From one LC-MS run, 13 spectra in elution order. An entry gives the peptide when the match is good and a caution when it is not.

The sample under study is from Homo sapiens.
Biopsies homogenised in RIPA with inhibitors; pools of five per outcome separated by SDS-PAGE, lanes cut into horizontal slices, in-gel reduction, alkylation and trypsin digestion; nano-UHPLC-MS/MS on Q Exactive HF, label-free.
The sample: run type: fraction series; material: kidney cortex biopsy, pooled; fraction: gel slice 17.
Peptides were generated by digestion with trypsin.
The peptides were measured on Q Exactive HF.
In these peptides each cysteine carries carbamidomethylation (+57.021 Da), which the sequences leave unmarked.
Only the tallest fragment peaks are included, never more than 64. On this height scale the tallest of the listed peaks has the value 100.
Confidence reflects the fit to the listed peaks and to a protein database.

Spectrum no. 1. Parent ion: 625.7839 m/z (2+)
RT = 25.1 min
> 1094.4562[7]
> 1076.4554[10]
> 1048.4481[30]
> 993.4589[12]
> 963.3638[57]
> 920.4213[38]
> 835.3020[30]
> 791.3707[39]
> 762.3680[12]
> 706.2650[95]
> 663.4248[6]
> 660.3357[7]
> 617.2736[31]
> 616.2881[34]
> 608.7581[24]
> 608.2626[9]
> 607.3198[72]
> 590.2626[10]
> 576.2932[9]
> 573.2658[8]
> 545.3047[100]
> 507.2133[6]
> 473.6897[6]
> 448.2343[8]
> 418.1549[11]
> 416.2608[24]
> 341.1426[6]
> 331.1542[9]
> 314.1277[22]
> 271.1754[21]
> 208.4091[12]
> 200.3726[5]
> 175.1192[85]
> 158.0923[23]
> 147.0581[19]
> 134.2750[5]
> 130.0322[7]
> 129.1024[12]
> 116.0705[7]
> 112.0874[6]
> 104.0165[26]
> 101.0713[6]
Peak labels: 175.1192 y1 +R, 416.2608 y3 +QI, 545.3047 y4 +E, 660.3357 y5 +D, 791.3707 y6 +M, 920.4213 y7 +E, 331.1542 b2 +CR(me), 706.2650 b5 +EMD, 835.3020 b6 +E, 418.1549 b6^2+, 963.3638 b7 +Q, 1076.4554 b8 +I, 158.0923 y1-NH3, 271.1754 y2-NH3, 314.1277 b2-NH3, 1048.4481 a8, 617.2736 precursor-NH3^2+, 101.0713 Imm-Q, 112.0874 Imm-R-NH3
Rank 1: CR(me)EMDEQIR (very likely, 90%)
Bonds covered: 7 of 8

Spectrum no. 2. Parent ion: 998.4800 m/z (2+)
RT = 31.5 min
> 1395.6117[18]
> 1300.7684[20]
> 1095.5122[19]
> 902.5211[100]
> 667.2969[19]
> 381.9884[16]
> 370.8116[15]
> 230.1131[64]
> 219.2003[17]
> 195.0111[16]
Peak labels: 667.2969 y5, 1095.5122 y8 +KYH, 230.1131 b2 +TQ
Rank 1: TQEQISNVKYHEDFEK with an M+1 precursor (toss-up, 60%); alternatively anything else (toss-up, 40%)

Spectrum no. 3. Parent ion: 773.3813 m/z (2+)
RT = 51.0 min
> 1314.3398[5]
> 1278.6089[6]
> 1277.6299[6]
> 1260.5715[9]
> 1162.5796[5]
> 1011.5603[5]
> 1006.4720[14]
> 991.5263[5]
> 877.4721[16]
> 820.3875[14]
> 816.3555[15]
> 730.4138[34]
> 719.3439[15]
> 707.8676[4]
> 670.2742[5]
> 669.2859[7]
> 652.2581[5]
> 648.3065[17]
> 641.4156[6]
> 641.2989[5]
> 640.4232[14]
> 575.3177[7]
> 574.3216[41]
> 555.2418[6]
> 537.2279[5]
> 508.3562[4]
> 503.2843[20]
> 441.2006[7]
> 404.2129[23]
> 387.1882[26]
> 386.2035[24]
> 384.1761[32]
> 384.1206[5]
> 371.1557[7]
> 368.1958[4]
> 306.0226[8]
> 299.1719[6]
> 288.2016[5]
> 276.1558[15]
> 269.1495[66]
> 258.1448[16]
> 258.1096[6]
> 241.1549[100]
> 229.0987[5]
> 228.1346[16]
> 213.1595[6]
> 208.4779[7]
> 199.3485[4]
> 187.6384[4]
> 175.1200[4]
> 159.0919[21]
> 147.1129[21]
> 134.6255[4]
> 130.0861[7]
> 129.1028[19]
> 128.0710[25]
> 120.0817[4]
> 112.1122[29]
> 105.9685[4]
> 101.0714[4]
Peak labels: 147.1129 y1 +K, 276.1558 y2 +E, 404.2129 y3 +Q, 503.2843 y4 +V, 574.3216 y5 +A, 730.4138 y7 +GV, 877.4721 y8 +F, 991.5263 y9 +N, 1162.5796 y11 +GN, 1277.6299 y12 +D, 269.1495 b2 +(+26)-IE, 384.1761 b3 +D, 441.2006 b4 +G, 555.2418 b5 +N, 669.2859 b6 +N, 816.3555 b7 +F, 129.1028 y1-H2O, 130.0861 y1-NH3, 258.1448 y2-H2O, 386.2035 y3-H2O, 387.1882 y3-NH3, 1260.5715 y12-NH3, 537.2279 b5-H2O, 652.2581 b6-NH3, 112.1122 a1, 241.1549 a2, 228.1346 int VQ, 258.1096 int QE, 299.1719 int AVQ, 101.0714 Imm-Q, 120.0817 Imm-F
Rank 1: (+26)-IEDGNNFGVAVQEK (very likely, 85%); alternatively anything else (long shot, 15%)
Bonds covered: 11 of 13
Protein match: Proteasome activator complex subunit 1 (PSME1, Q06323)
Taxon: Homo sapiens

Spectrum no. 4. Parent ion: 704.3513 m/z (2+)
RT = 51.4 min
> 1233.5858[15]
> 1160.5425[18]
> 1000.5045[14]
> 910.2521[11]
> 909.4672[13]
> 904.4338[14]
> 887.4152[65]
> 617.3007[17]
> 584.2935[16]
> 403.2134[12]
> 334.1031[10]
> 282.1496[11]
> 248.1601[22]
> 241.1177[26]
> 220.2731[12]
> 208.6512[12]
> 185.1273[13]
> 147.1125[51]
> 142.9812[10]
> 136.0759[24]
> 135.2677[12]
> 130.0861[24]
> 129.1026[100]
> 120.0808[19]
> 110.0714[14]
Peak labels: 147.1125 y1 +K, 248.1601 y2 +T, 584.2935 y9^2+, 241.1177 b2 +(+26)-VD, 887.4152 b7, 1000.5045 b8 +L, 1160.5425 b9 +C, 129.1026 y1-H2O, 130.0861 y1-NH3, 120.0808 Imm-F
Rank 1: (+26)-VDVFREDLCTK (very likely, 85%); alternatively anything else (long shot, 15%)
Bonds covered: 5 of 10
Protein match: Proteasome activator complex subunit 1 (PSME1, Q06323)
Taxon: Homo sapiens

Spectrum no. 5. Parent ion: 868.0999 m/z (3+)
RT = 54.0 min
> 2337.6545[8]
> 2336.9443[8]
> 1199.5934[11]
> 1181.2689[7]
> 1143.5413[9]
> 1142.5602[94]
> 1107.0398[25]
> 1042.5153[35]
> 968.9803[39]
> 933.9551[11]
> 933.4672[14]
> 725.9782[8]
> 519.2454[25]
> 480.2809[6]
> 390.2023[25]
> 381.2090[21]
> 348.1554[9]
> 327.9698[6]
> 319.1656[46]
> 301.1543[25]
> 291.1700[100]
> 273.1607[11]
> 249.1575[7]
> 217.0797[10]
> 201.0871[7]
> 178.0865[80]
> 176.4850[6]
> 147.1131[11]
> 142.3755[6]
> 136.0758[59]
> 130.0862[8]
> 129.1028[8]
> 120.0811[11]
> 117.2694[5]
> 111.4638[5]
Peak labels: 147.1131 y1 +K, 381.2090 y3 +AY, 480.2809 y4 +V, 933.4672 y17^2+, 968.9803 y18^2+ +A, 1042.5153 y19^2+ +F, 1107.0398 y20^2+ +E, 1142.5602 y21^2+ +A, 319.1656 b2 +(ac)-YL, 390.2023 b3 +A, 519.2454 b4 +E, 129.1028 y1-H2O, 130.0862 y1-NH3, 301.1543 b2-H2O, 178.0865 a1, 291.1700 a2, 201.0871 int AE, 348.1554 int AEF, 120.0811 Imm-F, 136.0758 Imm-Y
Rank 1: (ac)-YLAEFATGNDRKEAAENSLVAYK (long shot, 35%); alternatively anything else (likely, 65%)

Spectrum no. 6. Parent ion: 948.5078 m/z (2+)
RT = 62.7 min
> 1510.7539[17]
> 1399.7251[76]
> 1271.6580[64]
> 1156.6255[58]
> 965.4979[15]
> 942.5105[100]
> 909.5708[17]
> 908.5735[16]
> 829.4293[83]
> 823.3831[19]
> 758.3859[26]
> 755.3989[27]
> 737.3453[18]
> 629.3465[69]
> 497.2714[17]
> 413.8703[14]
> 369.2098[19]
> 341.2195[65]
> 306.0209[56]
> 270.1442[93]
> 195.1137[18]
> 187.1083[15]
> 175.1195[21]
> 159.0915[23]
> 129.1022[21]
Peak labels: 175.1195 y1 +R, 629.3465 y5, 758.3859 y6 +E, 829.4293 y7 +A, 942.5105 y8 +L, 1156.6255 y10 +TI, 1271.6580 y11 +D, 1399.7251 y12 +Q, 270.1442 b3 +(ac)-IGG, 369.2098 b4 +V, 497.2714 b5 +Q, 1510.7539 y13-NH3, 755.3989 y13-H2O^2+, 195.1137 b2-H2O, 823.3831 b8-H2O, 341.2195 a4
Rank 1: (ac)-IGGVQQDTILAEGLHFR (very likely, 85%); alternatively anything else (long shot, 15%)
Bonds covered: 10 of 16
Protein match: Prohibitin-2 (PHB2, Q99623)
Taxon: Homo sapiens

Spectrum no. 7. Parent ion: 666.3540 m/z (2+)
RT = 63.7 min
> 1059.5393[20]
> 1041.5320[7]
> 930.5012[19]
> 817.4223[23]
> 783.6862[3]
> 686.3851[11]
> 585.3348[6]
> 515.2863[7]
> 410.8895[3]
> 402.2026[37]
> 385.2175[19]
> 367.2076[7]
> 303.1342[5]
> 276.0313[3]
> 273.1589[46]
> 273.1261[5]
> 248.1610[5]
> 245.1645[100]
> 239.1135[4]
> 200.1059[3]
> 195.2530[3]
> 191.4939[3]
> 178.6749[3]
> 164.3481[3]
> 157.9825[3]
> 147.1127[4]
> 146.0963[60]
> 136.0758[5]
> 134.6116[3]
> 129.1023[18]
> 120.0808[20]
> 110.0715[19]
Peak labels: 147.1127 y1 +K, 248.1610 y2 +T, 385.2175 y3 +H, 585.3348 y5 +SL, 686.3851 y6 +T, 817.4223 y7 +M, 930.5012 y8 +L, 1059.5393 y9 +E, 273.1589 b2 +(+26)-VF, 402.2026 b3 +E, 515.2863 b4 +L, 129.1023 y1-H2O, 367.2076 y3-H2O, 1041.5320 y9-H2O, 245.1645 a2, 239.1135 int HT, 110.0715 Imm-H, 120.0808 Imm-F
Rank 1: (+26)-VFELMTSLHTK (very likely, 85%); alternatively anything else (long shot, 15%)
Bonds covered: 8 of 10
Protein match: Proteasome activator complex subunit 1 (PSME1, Q06323)
Taxon: Homo sapiens

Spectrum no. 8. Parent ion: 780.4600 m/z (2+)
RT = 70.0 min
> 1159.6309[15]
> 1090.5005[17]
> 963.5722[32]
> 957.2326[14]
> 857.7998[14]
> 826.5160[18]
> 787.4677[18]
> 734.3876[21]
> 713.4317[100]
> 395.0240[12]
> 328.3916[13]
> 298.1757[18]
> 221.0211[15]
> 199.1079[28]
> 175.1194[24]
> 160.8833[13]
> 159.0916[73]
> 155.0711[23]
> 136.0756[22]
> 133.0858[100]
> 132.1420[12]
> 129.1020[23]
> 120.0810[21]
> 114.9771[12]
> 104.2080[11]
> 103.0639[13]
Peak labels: 175.1194 y1 +R, 713.4317 y6, 826.5160 y7 +I, 963.5722 y8 +H, 199.1079 b2 +(+26)-TA, 298.1757 b3 +V, 159.0916 Imm-W
Rank 1: (+26)-TAVWLHIPILQSR (likely, 80%); alternatively anything else (long shot, 20%)

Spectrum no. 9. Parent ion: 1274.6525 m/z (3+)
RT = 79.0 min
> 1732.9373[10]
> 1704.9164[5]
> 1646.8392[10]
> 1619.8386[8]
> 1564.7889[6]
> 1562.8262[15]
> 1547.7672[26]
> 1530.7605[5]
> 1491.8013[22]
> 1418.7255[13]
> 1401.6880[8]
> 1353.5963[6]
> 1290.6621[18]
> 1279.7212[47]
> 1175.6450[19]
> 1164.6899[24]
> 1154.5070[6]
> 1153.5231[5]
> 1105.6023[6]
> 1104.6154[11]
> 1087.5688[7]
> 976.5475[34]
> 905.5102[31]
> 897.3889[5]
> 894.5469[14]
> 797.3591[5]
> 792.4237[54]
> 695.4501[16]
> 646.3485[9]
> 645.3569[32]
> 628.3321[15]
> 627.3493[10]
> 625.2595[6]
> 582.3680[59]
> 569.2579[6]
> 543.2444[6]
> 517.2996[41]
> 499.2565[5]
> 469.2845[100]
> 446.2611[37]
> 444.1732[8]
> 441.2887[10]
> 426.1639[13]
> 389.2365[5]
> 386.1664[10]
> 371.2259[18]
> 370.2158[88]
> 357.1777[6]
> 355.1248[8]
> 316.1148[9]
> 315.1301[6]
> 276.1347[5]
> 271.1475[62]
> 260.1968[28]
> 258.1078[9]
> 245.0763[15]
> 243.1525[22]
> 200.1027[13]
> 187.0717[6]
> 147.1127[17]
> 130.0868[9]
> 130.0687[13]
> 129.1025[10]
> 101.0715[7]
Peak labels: 147.1127 y1 +K, 260.1968 y2 +L, 389.2365 y3 +E, 446.2611 y4 +G, 517.2996 y5 +A, 645.3569 y6 +Q, 792.4237 y7 +F, 905.5102 y8 +L, 976.5475 y9 +A, 1104.6154 y10 +Q, 1175.6450 y11 +A, 1290.6621 y12 +D, 1418.7255 y13 +Q, 1547.7672 y14 +E, 1646.8392 y15 +V, 271.1475 b2 +(+26)-ML, 370.2158 b3 +V, 469.2845 b4 +V, 582.3680 b5 +L, 695.4501 b6 +L, 894.5469 b8 +QA, 1164.6899 b10 +NR, 1279.7212 b11 +D, 1491.8013 b13 +PD, 1562.8262 b14 +A, 1732.9373 b16 +GI, 129.1025 y1-H2O, 130.0868 y1-NH3, 371.2259 y3-H2O, 627.3493 y6-H2O, 628.3321 y6-NH3, 1087.5688 y10-NH3, 1401.6880 y13-NH3, 130.0687 a1, 243.1525 a2, 441.2887 a4, 187.0717 int DA, 200.1027 int QA, 245.0763 int DE, 258.1078 int EQ, 276.1347 int FQ, 315.1301 int QDA, 316.1148 int DEA, 357.1777 int QVE, 386.1664 int DAQA, 444.1732 int DEAQ, 569.2579 int PDAGID, 101.0715 Imm-Q
Rank 1: (+26)-MLVVLLQANRDPDAGIDEAQVEQDAQALFQAGELK (very likely, 90%)
Bonds covered: 26 of 34
Protein match: Annexin A5 (ANXA5, P08758)
Taxon: Homo sapiens

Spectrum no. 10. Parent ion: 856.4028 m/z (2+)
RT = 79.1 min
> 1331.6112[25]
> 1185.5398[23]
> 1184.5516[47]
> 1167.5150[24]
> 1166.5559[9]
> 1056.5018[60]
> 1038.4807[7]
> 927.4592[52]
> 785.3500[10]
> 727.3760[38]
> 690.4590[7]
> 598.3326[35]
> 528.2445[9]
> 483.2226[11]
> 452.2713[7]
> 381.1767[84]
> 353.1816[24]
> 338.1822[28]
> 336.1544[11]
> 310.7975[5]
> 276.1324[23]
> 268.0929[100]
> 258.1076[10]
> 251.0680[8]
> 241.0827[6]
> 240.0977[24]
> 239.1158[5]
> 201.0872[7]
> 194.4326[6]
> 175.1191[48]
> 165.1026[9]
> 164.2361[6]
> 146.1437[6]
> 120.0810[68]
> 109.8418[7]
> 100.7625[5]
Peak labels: 175.1191 y1 +R, 1056.5018 y8, 1184.5516 y9 +Q, 528.2445 b4, 1038.4807 y8-H2O, 1166.5559 y9-H2O, 1167.5150 y9-NH3, 120.0810 Imm-F
Rank 1: RDQQQNYCSFIPR (long shot, 30%); alternatively anything else (likely, 70%)

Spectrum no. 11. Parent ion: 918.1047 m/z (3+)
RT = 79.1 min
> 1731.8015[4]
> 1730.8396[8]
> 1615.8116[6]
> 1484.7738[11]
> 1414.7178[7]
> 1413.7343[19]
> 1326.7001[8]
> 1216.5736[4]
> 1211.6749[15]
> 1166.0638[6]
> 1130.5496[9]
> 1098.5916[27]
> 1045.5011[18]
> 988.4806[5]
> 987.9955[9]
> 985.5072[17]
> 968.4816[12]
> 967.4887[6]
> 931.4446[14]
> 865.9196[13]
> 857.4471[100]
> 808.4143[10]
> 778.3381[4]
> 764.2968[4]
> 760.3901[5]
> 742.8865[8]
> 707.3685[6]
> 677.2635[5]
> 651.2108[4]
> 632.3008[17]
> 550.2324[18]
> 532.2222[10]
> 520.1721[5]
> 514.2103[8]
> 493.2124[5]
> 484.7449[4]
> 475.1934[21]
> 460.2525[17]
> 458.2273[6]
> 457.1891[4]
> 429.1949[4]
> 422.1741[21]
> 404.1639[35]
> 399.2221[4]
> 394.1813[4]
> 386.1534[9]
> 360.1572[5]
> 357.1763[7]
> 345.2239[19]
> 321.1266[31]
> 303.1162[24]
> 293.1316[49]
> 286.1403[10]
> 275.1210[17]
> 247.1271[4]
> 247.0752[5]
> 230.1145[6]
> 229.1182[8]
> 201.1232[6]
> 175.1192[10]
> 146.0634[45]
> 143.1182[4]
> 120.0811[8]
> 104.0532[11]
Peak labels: 175.1192 y1 +R, 345.2239 y3 +VA, 460.2525 y4 +D, 632.3008 y6 +GD, 760.3901 y7 +K, 857.4471 y8 +P, 985.5072 y9 +Q, 1098.5916 y10 +L, 1211.6749 y11 +I, 1326.7001 y12 +D, 1413.7343 y13 +S, 707.3685 y13^2+, 1484.7738 y14 +A, 742.8865 y14^2+, 1615.8116 y15 +M, 808.4143 y15^2+, 1730.8396 y16 +D, 865.9196 y16^2+, 931.4446 y17^2+ +M, 987.9955 y18^2+ +L, 1045.5011 y19^2+ +D, 1130.5496 y21^2+ +GI, 1166.0638 y22^2+ +A, 321.1266 b2 +(ac)-MF, 422.1741 b3 +T, 493.2124 b4 +A, 550.2324 b5 +G, 778.3381 b7 +ID, 967.4887 y9-H2O, 968.4816 y9-NH3, 484.7449 y9-NH3^2+, 303.1162 b2-H2O, 404.1639 b3-H2O, 532.2222 b5-H2O, 146.0634 a1, 293.1316 a2, 394.1813 a3, 201.1232 int ID-CO, 229.1182 int ID, 230.1145 int TAG, 247.0752 int MD, 286.1403 int GID, 357.1763 int AGID, 360.1572 int DLM, 399.2221 int GIDL, 104.0532 Imm-M, 120.0811 Imm-F
Rank 1: (ac)-MFTAGIDLMDMASDILQPKGDDVAR (very likely, 85%); alternatively anything else (long shot, 15%)
Bonds covered: 21 of 24
Protein match: Delta(3,5)-Delta(2,4)-dienoyl-CoA isomerase, mitochondrial (ECH1, Q13011)
Taxon: Homo sapiens

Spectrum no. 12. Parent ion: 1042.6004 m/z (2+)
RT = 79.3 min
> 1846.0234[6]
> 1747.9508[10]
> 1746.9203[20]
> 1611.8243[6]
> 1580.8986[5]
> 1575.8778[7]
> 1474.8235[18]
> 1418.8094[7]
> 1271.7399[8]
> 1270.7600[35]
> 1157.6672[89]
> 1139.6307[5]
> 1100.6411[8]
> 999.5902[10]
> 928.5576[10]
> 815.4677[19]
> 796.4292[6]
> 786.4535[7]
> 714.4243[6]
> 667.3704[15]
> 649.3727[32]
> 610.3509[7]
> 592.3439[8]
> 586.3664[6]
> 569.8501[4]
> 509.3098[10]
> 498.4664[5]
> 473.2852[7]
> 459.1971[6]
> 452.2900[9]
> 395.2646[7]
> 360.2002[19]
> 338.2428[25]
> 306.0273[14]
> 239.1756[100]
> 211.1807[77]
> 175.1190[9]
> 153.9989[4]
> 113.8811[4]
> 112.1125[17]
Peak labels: 175.1190 y1 +R, 360.2002 y3 +NA, 473.2852 y4 +L, 586.3664 y5 +L, 714.4243 y6 +Q, 815.4677 y7 +T, 928.5576 y8 +L, 999.5902 y9 +A, 1100.6411 y10 +T, 1157.6672 y11 +G, 1270.7600 y12 +I, 1474.8235 y14 +GF, 1575.8778 y15 +T, 1746.9203 y18 +GGG, 1846.0234 y19 +V, 239.1756 b2 +(+26)-VL, 338.2428 b3 +V, 395.2646 b4 +G, 452.2900 b5 +G, 509.3098 b6 +G, 610.3509 b7 +T, 667.3704 b8 +G, 1139.6307 y11-H2O, 592.3439 b7-H2O, 649.3727 b8-H2O, 796.4292 b9-H2O, 211.1807 a2
Rank 1: (+26)-VLVGGGTGFIGTALTQLLNAR (likely, 80%); alternatively anything else (long shot, 20%)

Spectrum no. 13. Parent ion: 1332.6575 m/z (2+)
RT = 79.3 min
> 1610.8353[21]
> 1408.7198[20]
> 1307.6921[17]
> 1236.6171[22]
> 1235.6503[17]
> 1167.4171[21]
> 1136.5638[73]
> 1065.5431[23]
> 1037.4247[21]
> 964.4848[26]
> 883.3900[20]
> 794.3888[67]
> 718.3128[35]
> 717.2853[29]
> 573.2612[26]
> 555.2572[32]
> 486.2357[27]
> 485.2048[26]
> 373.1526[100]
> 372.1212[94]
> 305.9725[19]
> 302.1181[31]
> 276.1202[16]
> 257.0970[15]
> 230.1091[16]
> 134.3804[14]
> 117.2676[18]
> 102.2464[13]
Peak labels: 794.3888 y7, 964.4848 y9 +AV, 1065.5431 y10 +T, 1136.5638 y11 +A, 1235.6503 y12 +V, 302.1181 b2 +(ac)-QM, 373.1526 b3 +A, 486.2357 b4 +L, 573.2612 b5 +S, 883.3900 b7 +YF, 555.2572 b5-H2O, 718.3128 b6-H2O
Rank 1: (ac)-QMALSYFTATTTAVATAVGMNMLTK (toss-up, 40%); alternatively anything else (toss-up, 60%)